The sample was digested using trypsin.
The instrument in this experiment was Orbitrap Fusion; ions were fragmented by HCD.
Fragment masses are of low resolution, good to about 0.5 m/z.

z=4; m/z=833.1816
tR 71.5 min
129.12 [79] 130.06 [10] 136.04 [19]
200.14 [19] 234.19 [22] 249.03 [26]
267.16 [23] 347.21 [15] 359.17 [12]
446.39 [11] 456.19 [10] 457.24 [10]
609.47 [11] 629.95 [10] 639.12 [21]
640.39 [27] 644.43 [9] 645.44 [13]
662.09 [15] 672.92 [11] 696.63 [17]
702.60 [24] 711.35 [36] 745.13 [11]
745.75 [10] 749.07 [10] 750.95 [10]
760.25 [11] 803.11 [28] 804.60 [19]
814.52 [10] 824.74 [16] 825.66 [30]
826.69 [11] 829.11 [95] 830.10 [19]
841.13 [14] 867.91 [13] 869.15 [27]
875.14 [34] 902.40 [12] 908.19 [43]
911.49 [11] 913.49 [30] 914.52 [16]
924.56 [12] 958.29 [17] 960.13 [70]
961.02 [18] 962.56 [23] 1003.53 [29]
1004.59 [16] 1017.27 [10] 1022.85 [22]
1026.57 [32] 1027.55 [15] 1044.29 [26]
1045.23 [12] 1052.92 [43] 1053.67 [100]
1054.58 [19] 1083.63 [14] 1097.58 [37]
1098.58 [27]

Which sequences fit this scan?
DEVERGQVLAKPGSITPHTDFQSEVYVLSK (very high)

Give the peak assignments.
- 829.11: p-H2O^4
- 129.12: y1-H2O
- 1052.92: y19^2
- 908.19: b25^3
- 1097.58: b10
- 711.35: b20^3
- 875.14: b24^3
- 1026.57: b9
- 825.66: y14^2
- 913.49: b8
- 1098.58: b10 13C
- 234.19: y2
- 136.04: immonium Y
- 958.29: b18^2
- 914.52: b8 13C
- 347.21: y3
- 1027.55: b9 13C
- 662.09: b12^2
- 841.13: b16^2
- 924.56: y8
- 609.47: y5
- 446.39: y4
- 814.52: b7

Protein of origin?
Elongation factor Tu (tuf, A0A147J9N6, Sphingomonas sanguinis), residues 288 to 317.